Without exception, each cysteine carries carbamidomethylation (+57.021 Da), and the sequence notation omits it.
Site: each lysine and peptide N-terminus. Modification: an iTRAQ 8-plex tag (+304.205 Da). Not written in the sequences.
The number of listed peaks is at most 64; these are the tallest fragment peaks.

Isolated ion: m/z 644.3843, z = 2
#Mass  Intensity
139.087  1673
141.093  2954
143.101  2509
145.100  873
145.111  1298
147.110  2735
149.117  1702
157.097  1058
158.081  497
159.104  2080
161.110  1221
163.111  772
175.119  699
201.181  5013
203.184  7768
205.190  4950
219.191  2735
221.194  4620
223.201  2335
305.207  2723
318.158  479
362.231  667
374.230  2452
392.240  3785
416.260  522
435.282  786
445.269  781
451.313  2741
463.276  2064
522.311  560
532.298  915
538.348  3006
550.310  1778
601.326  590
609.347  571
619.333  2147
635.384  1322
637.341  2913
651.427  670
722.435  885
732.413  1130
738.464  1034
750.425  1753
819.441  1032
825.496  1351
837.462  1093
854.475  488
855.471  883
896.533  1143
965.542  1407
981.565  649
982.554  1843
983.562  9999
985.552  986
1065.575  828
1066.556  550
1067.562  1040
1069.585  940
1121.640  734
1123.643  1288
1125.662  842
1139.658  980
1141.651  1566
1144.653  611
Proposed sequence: SASSISK
Probability correct: 95%
Runners-up: -
Mods: only the fixed ones
Formula: C41[13C]14H98N14[15N]2O18
Calculated mass: 1286.7655 Da
Mass error: -8.9 ppm
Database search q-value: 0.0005
Observed mass: 1286.754 Da
Termini: one end was not made by the enzyme
Explained peaks: 392.240 (b1), 435.282 (a2), 445.269 (b2-H2O), 451.313 (y1), 463.276 (b2), 522.311 (a3), 532.298 (b3-H2O), 538.348 (y2), 550.310 (b3), 609.347 (a4), 619.333 (b4-H2O), 635.384 (prec-H2O^2+), 637.341 (b4), 651.427 (y3), 722.435 (a5), 732.413 (b5-H2O), 738.464 (y4), 750.425 (b5), 819.441 (b6-H2O), 825.496 (y5), 837.462 (b6), 896.533 (y6)

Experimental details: The sample was prepared from Sus scrofa domesticus. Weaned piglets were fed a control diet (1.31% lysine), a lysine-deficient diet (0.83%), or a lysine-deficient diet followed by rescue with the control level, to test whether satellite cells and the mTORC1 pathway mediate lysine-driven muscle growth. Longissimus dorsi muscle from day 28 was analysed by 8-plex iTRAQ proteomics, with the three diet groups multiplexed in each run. Muscle lysed in SDS/urea buffer with PMSF, reduced with TCEP, alkylated with iodoacetamide, trypsin digested, iTRAQ 8-plex labelled, pooled and fractionated; nano-LC-MS/MS on an Orbitrap instrument. Recorded for this sample: run type: fraction series; strain: Duroc x Landrace x Large White crossbred; material: longissimus dorsi skeletal muscle; multiplexed diets: control (1.31% lysine), lysine deficiency (0.83% lysine), lysine rescue, pooled reference; fraction: 12. Proteins were cut into peptides with trypsin. Data were collected with HCD fragmentation on Orbitrap Fusion.